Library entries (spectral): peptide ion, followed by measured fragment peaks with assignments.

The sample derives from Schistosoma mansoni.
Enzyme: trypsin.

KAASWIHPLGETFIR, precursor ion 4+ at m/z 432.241
m/z: 120.08, h: 100, assignment: F immonium
m/z: 175.12, h: 44, assignment: y1
m/z: 288.20, h: 39, assignment: y2
m/z: 435.27, h: 34, assignment: y3
m/z: 587.37, h: 33
m/z: 129.10, h: 27
m/z: 136.08, h: 24
m/z: 644.41, h: 19
m/z: 531.33, h: 17
m/z: 794.43, h: 16, assignment: b7
m/z: 147.11, h: 16
m/z: 233.16, h: 16
m/z: 199.18, h: 15
m/z: 474.28, h: 13
m/z: 698.40, h: 12
m/z: 165.10, h: 12
m/z: 183.15, h: 11
m/z: 536.32, h: 11, assignment: y4
m/z: 271.18, h: 10, assignment: b3
m/z: 130.09, h: 10
m/z: 657.37, h: 10, assignment: b6
m/z: 757.50, h: 9
m/z: 244.16, h: 9
m/z: 215.14, h: 9
m/z: 317.17, h: 9
m/z: 149.02, h: 8
m/z: 251.15, h: 8, assignment: internal IH
m/z: 777.41, h: 7
m/z: 173.13, h: 7
m/z: 914.50, h: 7, assignment: y8-H2O
m/z: 201.12, h: 7
m/z: 976.58, h: 7
m/z: 276.13, h: 7
m/z: 260.20, h: 6
m/z: 736.36, h: 6
m/z: 210.95, h: 6
m/z: 416.30, h: 6
m/z: 158.09, h: 6, assignment: y1-NH3
m/z: 397.72, h: 6, assignment: b7++
m/z: 361.24, h: 6
Reliability: 99%

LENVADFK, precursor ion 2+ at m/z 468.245
m/z: 86.10, h: 100, assignment: L/I immonium
m/z: 139.12, h: 14
m/z: 110.07, h: 13
m/z: 129.10, h: 13, assignment: y1-H2O
m/z: 175.12, h: 12
m/z: 72.08, h: 12, assignment: V immonium
m/z: 215.14, h: 12, assignment: a2
m/z: 594.30, h: 12
m/z: 228.13, h: 11
m/z: 294.18, h: 11, assignment: y2
m/z: 120.08, h: 11, assignment: F immonium
m/z: 84.08, h: 11, assignment: K-NH3 immonium
m/z: 136.08, h: 10
m/z: 147.11, h: 10, assignment: y1
m/z: 130.09, h: 7, assignment: y1-NH3
m/z: 707.38, h: 6
m/z: 102.06, h: 6, assignment: E immonium
m/z: 183.11, h: 6
m/z: 149.02, h: 5
m/z: 186.12, h: 5, assignment: internal NV-CO
m/z: 200.14, h: 5
m/z: 84.04, h: 5, assignment: E-H2O immonium
m/z: 201.12, h: 5
m/z: 74.06, h: 4
m/z: 243.13, h: 4, assignment: b2
m/z: 466.24, h: 4
m/z: 211.11, h: 4
m/z: 87.06, h: 4, assignment: N immonium
m/z: 480.24, h: 4, assignment: y4
m/z: 537.28, h: 4
m/z: 214.12, h: 3, assignment: internal NV
m/z: 409.21, h: 3, assignment: y3
m/z: 317.18, h: 3
m/z: 69.07, h: 3
m/z: 257.12, h: 3
m/z: 321.16, h: 3
m/z: 822.41, h: 3
m/z: 315.18, h: 3
m/z: 693.36, h: 3, assignment: y6
m/z: 197.13, h: 2
Reliability: 99%

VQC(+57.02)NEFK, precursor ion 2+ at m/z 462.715
m/z: 72.08, h: 100, assignment: V immonium
m/z: 359.03, h: 86
m/z: 129.10, h: 32, assignment: y1-H2O
m/z: 84.08, h: 29, assignment: K-NH3 immonium
m/z: 167.06, h: 20
m/z: 117.10, h: 20
m/z: 70.07, h: 19
m/z: 91.06, h: 18
m/z: 147.11, h: 16, assignment: y1
m/z: 86.10, h: 16
m/z: 294.18, h: 14, assignment: y2
m/z: 404.12, h: 13, assignment: internal C(+57.02)NE
m/z: 110.07, h: 12
m/z: 167.09, h: 12
m/z: 73.05, h: 11
m/z: 697.30, h: 11, assignment: y5
m/z: 389.17, h: 10
m/z: 130.09, h: 10, assignment: y1-NH3
m/z: 275.08, h: 9
m/z: 120.08, h: 8, assignment: F immonium
m/z: 149.02, h: 7
m/z: 429.09, h: 7
m/z: 211.11, h: 7, assignment: b2-NH3
m/z: 386.11, h: 6, assignment: internal C(+57.02)NE-H2O
m/z: 405.21, h: 6, assignment: y3-H2O
m/z: 808.33, h: 6, assignment: y6-NH3
m/z: 669.40, h: 6
m/z: 341.02, h: 6
m/z: 244.09, h: 6
m/z: 331.20, h: 6
m/z: 225.04, h: 6
m/z: 228.13, h: 5, assignment: b2
m/z: 807.34, h: 5, assignment: y6-H2O
m/z: 149.04, h: 5
m/z: 194.08, h: 5
m/z: 175.12, h: 5
m/z: 133.04, h: 5, assignment: C(cam) immonium
m/z: 537.27, h: 4, assignment: y4
m/z: 515.16, h: 4
m/z: 129.07, h: 4
Reliability: 99%

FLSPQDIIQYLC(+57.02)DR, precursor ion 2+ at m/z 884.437
m/z: 967.46, h: 100, assignment: y7
m/z: 341.14, h: 56, assignment: internal PQD
m/z: 175.12, h: 54, assignment: y1
m/z: 854.39, h: 49, assignment: y6
m/z: 1080.56, h: 48, assignment: y8
m/z: 1196.58, h: 47
m/z: 136.08, h: 47, assignment: Y immonium
m/z: 1195.59, h: 44, assignment: y9
m/z: 233.16, h: 40, assignment: a2
m/z: 1420.67, h: 40, assignment: y11
m/z: 726.32, h: 37, assignment: y5
m/z: 157.13, h: 33
m/z: 1421.70, h: 31
m/z: 129.10, h: 29
m/z: 226.12, h: 28, assignment: internal PQ
m/z: 261.16, h: 26, assignment: b2
m/z: 185.09, h: 23, assignment: internal SP
m/z: 563.26, h: 23, assignment: y4
m/z: 454.23, h: 23, assignment: internal PQDI
m/z: 201.12, h: 23, assignment: internal LS
m/z: 317.18, h: 23
m/z: 185.13, h: 22
m/z: 130.09, h: 21
m/z: 215.14, h: 20
m/z: 197.13, h: 17
m/z: 1507.70, h: 17, assignment: y12
m/z: 428.18, h: 16, assignment: internal SPQD
m/z: 171.11, h: 14
m/z: 199.18, h: 14
m/z: 1323.64, h: 13, assignment: y10
m/z: 855.40, h: 12
m/z: 1306.64, h: 10
m/z: 541.27, h: 10
m/z: 187.14, h: 10
m/z: 504.37, h: 10
m/z: 1197.60, h: 9
m/z: 242.11, h: 9
m/z: 1082.54, h: 9
m/z: 195.11, h: 9
m/z: 243.13, h: 9
Reliability: 99%